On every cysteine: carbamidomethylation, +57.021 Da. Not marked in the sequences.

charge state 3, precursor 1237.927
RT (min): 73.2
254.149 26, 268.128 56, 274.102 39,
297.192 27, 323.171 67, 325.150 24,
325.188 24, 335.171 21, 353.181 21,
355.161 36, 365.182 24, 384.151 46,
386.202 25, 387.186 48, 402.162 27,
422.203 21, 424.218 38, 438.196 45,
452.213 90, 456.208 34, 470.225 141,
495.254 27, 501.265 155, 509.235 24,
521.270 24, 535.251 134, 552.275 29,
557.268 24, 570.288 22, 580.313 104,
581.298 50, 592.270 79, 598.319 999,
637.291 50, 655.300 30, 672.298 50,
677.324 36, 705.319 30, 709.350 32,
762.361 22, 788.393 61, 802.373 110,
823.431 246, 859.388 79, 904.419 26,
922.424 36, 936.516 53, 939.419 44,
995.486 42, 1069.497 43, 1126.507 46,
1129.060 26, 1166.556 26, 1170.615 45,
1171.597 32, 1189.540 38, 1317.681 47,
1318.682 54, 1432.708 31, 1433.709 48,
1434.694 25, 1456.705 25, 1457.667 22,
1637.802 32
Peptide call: TGDAGPVGPP[Oxidation]GPP[Oxidation]GPPGP[Oxidation]P[Oxidation]GPPSAGFDFSFLPQPPQEK
Reliability: very weak
Alternative assignments: TGDAGPVGPP[Oxidation]GPP[Oxidation]GPP[Oxidation]GP[Oxidation]PGPPSAGFDFSFLPQPPQEK (very weak); TGDAGPVGPP[Oxidation]GPP[Oxidation]GP[Oxidation]PGPP[Oxidation]GPPSAGFDFSFLPQPPQEK (very weak); TGDAGPVGPP[Oxidation]GPP[Oxidation]GP[Oxidation]P[Oxidation]GPPGPPSAGFDFSFLPQPPQEK (very weak)
Same sequence; the site is what is uncertain.
Peak assignments for the first candidate:
* 598.319 = y5
* 823.431 = y7
* 501.265 = y4
* 535.251 = internal PP[Oxidation]GPP[Oxidation]G
* 580.313 = y5-H2O
* 452.213 = internal PPQE
* 323.171 = internal PQP
* 268.128 = internal GPP[Oxidation]
* 1318.682 = y11 13C
* 936.516 = y8
* 637.291 = b8-H2O
* 581.298 = y5-NH3
* 387.186 = y3-NH3
* 1433.709 = y12 13C
* 1317.681 = y11
* 384.151 = b5-H2O
* 1170.615 = y10
* 438.196 = internal P[Oxidation]GPP[Oxidation]G
* 274.102 = b3
* 1189.540 = b14
* 355.161 = internal PQE
* 677.324 = internal PQPPQE
* 922.424 = b11
* 709.350 = y6-NH3
* 1432.708 = y12
* 655.300 = b8
* 402.162 = b5
* 254.149 = internal GPV
* 904.419 = b11-H2O
* 386.202 = y3-H2O
* 521.270 = internal PVGPP[Oxidation]G
* 557.268 = internal PPSAGF
* 365.182 = internal PP[Oxidation]GP
* 325.150 = internal GPP[Oxidation]G
* 325.188 = internal AGPV
* 353.181 = internal PPSA
* 422.203 = internal P[Oxidation]GPPG

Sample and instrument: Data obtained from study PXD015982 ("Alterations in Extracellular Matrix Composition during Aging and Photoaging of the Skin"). Origin (species): Homo sapiens. Experimental condition: material: skin, inner arm (sun-protected); extract: insoluble ECM fraction (CNBr digest). Proteins were digested with trypsin. Run on LTQ Orbitrap Velos, fragmented with HCD.